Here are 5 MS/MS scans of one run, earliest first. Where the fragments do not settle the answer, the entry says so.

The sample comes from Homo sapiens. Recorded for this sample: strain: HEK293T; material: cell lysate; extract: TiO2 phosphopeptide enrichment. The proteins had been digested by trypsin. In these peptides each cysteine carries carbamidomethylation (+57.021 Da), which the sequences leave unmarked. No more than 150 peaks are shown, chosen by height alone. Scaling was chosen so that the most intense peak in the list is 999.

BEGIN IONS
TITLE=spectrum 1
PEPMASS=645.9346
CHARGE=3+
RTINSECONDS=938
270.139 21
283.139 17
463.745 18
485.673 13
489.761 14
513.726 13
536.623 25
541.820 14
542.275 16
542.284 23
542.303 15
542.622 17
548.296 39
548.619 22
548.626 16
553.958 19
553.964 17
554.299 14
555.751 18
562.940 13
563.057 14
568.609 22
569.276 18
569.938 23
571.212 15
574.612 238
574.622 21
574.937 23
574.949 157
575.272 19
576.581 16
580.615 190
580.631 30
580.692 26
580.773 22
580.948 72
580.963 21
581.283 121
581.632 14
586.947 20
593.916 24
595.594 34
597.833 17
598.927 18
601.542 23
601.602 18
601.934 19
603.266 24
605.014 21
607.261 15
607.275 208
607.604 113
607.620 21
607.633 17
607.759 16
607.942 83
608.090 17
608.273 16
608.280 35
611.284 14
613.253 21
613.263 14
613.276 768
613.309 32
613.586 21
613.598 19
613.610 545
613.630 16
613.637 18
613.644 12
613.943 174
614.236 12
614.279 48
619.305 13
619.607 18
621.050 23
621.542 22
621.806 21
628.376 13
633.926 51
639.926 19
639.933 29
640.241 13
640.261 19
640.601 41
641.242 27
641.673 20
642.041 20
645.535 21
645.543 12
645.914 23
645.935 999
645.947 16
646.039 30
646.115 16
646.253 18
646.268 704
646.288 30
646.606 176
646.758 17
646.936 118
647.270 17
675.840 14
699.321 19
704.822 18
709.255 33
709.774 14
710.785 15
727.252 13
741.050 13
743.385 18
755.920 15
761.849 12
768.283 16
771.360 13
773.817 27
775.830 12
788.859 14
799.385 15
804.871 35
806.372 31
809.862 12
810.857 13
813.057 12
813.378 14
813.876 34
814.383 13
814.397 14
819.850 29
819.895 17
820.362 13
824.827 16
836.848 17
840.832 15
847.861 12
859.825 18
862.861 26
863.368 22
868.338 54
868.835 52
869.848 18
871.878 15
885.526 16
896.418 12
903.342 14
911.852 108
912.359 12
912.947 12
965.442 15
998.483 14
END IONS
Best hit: LSSLRAS[Phospho]TSKSES[Phospho]S[Phospho]QK - outside chance, 10% or LSSLRAS[Phospho]TS[Phospho]KS[Phospho]ESSQK - outside chance, 10% or LSSLRAS[Phospho]TSKS[Phospho]ES[Phospho]SQK - outside chance, 10% or LSSLRAS[Phospho]TSKS[Phospho]ESS[Phospho]QK - outside chance, 10%
Peak assignments for the leading candidate: y9++ at 571.212 | parent-H3PO4+++ at 613.276 | b6+ at 628.376 | parent-H2O+++ at 639.933 | y5-H3PO4+ at 640.241 | y11-H3PO4++ at 641.242 | parent+++ at 645.935 | y12++ at 768.283 | y13-H3PO4++ at 775.830 | y13++ at 824.827 | y14-NH3++ at 859.825 | y15-H3PO4++ at 862.861 | y15-H3PO4++ iso1 at 863.368 | y14++ at 868.338 | y14++ iso1 at 868.835 | b8+ at 896.418 | y15-NH3++ at 903.342 | y15++ at 911.852 | y15++ iso1 at 912.359 | b9-H2O+ at 965.442

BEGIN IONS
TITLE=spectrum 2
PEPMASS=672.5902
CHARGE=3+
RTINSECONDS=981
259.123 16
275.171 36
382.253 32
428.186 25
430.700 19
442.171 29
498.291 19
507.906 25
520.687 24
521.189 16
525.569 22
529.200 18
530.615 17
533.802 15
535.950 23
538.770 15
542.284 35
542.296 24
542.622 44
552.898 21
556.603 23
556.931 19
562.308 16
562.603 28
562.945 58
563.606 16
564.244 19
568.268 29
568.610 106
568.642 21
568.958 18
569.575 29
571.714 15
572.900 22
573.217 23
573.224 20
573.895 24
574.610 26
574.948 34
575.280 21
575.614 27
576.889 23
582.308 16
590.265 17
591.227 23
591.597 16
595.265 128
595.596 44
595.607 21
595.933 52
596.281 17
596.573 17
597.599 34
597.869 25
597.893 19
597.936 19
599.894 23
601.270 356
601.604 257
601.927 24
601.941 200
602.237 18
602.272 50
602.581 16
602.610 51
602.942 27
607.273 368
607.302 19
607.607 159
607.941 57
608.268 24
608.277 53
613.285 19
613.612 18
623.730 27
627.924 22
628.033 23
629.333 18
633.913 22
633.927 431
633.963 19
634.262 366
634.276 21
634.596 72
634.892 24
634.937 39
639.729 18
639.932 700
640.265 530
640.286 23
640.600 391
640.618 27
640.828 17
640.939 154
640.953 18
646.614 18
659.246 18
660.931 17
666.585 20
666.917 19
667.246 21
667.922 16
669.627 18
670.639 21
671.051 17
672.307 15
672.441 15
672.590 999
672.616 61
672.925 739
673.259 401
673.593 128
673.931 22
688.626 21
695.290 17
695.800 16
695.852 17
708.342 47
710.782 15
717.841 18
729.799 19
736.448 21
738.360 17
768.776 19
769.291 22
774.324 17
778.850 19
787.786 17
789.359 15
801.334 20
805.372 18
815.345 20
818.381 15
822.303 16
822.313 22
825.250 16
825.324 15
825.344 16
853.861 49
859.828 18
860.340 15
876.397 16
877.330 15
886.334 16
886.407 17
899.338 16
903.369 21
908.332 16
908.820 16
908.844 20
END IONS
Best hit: LS[Phospho]SLRAS[Phospho]TSKS[Phospho]ESS[Phospho]QK - outside chance, 10% or LS[Phospho]SLRASTS[Phospho]KS[Phospho]ESS[Phospho]QK - outside chance, 5% or LSS[Phospho]LRAS[Phospho]TSKS[Phospho]ESS[Phospho]QK - outside chance, 5% or LS[Phospho]SLRAST[Phospho]SKS[Phospho]ESS[Phospho]QK - outside chance, 5%
Peak assignments for the leading candidate: y2+ at 275.171 | y7-H3PO4++ at 428.186 | y3+ at 442.171 | y8++ at 520.687 | y8++ iso1 at 521.189 | y4+ at 529.200 | y15+++ at 634.892 | parent-H3PO4+++ at 639.932 | parent-H3PO4+++ iso1 at 640.265 | parent-H3PO4+++ iso2 at 640.600 | parent-H3PO4+++ iso3 at 640.939 | parent-H2O+++ at 666.585 | parent-H2O+++ iso1 at 666.917 | parent-H2O+++ iso2 at 667.246 | parent+++ at 672.590 | parent+++ iso1 at 672.925 | parent+++ iso2 at 673.259 | parent+++ iso3 at 673.593 | b12-H3PO4++ at 695.290 | b6+ at 708.342 | b14-H3PO4++ at 822.313 | y14-NH3++ at 859.828 | b15-H3PO4++ at 886.334

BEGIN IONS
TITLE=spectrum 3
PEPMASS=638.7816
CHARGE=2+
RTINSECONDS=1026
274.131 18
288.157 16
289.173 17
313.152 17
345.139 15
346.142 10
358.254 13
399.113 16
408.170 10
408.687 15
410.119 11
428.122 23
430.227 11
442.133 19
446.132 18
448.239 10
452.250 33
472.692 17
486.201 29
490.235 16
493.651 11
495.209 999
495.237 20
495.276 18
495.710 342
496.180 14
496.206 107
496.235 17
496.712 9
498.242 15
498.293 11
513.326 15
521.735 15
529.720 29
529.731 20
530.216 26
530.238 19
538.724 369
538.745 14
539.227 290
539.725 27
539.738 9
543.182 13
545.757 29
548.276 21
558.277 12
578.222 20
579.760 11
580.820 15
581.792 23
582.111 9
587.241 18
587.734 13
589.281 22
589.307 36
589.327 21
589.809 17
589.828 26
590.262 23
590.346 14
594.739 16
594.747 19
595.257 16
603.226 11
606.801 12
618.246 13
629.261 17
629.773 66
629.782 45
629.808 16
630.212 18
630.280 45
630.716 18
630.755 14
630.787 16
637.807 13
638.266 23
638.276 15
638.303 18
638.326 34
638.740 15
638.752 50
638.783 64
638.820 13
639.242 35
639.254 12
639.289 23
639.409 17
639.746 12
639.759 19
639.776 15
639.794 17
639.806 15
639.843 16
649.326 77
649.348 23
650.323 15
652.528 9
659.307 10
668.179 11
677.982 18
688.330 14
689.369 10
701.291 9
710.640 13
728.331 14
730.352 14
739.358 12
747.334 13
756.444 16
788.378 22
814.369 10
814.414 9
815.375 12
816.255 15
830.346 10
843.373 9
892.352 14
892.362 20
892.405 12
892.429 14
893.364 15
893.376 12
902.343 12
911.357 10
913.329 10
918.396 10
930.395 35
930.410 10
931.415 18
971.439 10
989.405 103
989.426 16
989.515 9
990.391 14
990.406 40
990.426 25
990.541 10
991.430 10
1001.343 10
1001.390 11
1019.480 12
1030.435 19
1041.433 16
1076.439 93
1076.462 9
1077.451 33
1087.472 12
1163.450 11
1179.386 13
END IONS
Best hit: SLSPY[Phospho]TTSANR - probable, 90%
Mass error: -0.8 ppm; Matched intensity: 55%; Bonds covered: 7 of 10
Peak assignments: b3+ at 288.157 | int(SPY[Phospho]) at 428.122 | int(Y[Phospho]TT) at 446.132 | y8-H2O++ at 486.201 | y8++ at 495.209 | y8++ iso1 at 495.710 | y9-H2O++ at 529.720 | y9++ at 538.724 | y9++ iso1 at 539.227 | y9++ iso2 at 539.725 | int(PY[Phospho]TT) at 543.182 | y5+ at 548.276 | y10++ at 595.257 | parent-H2O++ at 629.773 | int(PY[Phospho]TTS) at 630.212 | parent++ at 638.783 | y6+ at 649.326 | b7+ at 830.346 | y7+ at 892.352 | y8+ at 989.405 | y9+ at 1076.439 | y9+ iso1 at 1077.451

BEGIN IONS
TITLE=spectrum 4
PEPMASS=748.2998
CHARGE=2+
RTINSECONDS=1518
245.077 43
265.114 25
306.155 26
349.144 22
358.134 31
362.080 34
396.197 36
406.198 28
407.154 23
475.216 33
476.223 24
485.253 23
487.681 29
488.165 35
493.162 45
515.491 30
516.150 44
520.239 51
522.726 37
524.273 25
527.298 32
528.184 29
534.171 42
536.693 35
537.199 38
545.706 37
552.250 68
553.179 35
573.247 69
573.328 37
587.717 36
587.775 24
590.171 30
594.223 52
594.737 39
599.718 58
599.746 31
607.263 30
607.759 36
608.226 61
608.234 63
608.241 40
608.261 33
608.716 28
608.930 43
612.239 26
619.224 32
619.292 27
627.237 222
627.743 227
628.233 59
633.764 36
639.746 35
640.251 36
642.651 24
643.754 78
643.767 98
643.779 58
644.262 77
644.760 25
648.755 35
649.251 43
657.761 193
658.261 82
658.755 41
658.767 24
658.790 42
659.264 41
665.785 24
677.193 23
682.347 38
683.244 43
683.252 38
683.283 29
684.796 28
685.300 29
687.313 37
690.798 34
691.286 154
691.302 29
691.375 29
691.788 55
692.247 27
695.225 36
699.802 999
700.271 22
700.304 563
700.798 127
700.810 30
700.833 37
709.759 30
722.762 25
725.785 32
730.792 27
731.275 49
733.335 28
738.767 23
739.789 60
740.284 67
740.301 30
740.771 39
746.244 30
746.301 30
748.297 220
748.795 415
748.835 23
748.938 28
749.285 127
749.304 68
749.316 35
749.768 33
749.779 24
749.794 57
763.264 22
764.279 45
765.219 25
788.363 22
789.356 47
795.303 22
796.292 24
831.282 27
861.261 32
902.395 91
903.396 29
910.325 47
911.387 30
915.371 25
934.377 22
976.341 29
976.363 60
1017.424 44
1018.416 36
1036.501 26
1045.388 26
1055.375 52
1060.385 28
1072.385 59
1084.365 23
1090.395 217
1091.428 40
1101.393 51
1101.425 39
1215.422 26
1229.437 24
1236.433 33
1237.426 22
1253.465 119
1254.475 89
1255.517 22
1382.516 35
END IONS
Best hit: LEYNY[Phospho]NSHNVY - secure, 99%
Mass error: +2.3 ppm; Matched intensity: 27%; Bonds covered: 9 of 10
Peak assignments: b3+ at 406.198 | int(EYN) at 407.154 | b4+ at 520.239 | y8-H2O++ at 536.693 | y8-NH3++ at 537.199 | y8++ at 545.706 | b9-NH3++ at 599.718 | b9++ at 608.226 | y5+ at 619.292 | y9++ at 627.237 | y9++ iso1 at 627.743 | b10-H2O++ at 648.755 | b10-NH3++ at 649.251 | b10++ at 657.761 | b10++ iso1 at 658.261 | b10++ iso2 at 658.767 | y10-NH3++ at 683.244 | y6+ at 733.335 | parent-NH3++ at 739.789 | parent-NH3++ iso1 at 740.284 | b5-NH3+ at 746.244 | parent++ at 748.297 | b5+ at 763.264 | y7+ at 976.363 | y8-H2O+ at 1072.385 | b8-NH3+ at 1084.365 | y8+ at 1090.395 | b8+ at 1101.393 | b9+ at 1215.422 | y9-NH3+ at 1236.433 | y9-NH3+ iso1 at 1237.426 | y9+ at 1253.465 | y9+ iso1 at 1254.475 | y10+ at 1382.516

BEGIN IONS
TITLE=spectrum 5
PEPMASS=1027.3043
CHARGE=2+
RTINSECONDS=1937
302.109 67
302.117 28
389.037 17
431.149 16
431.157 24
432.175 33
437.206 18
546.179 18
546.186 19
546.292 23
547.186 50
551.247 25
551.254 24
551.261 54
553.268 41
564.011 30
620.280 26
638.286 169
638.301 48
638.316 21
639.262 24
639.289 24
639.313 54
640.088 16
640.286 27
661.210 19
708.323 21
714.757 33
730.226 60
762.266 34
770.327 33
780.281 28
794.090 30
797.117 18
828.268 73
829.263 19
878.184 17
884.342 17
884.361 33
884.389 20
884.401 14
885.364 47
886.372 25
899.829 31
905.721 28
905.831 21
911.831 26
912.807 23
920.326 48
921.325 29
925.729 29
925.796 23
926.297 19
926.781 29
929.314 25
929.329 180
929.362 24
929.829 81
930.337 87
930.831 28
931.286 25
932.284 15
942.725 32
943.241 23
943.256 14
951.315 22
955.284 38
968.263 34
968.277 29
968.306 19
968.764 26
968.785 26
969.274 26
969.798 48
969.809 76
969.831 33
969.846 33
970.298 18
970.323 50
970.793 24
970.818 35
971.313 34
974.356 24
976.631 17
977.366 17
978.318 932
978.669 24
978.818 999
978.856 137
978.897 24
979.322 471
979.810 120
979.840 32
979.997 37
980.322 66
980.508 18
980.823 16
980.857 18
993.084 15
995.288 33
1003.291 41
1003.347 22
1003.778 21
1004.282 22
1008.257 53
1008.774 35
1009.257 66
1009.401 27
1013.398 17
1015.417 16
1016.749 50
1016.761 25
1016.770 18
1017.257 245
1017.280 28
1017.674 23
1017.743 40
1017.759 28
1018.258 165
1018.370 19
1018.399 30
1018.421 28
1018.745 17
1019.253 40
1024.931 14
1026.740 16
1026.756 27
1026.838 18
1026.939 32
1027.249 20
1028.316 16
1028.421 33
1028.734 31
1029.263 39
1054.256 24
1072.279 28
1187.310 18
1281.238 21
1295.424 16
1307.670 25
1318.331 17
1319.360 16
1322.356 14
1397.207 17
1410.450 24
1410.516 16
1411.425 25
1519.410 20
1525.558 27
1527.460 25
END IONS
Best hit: DWEDDS[Phospho]DEDM[Oxidation]S[Phospho]NFDR isolated at M+2 - probable, 90%
Matched intensity: 5%; Bonds covered: 8 of 14
Peak assignments: b2+ at 302.117 | b3+ at 431.157 | y8-H2O++ at 546.179 | b4+ at 546.186 | b4+ iso1 at 547.186 | y4+ at 551.261 | y5-H3PO4+ at 620.280 | b5+ at 661.210 | b6-H3PO4+ at 730.226 | b7+ at 943.241 | b8+ at 1072.279 | b9+ at 1187.310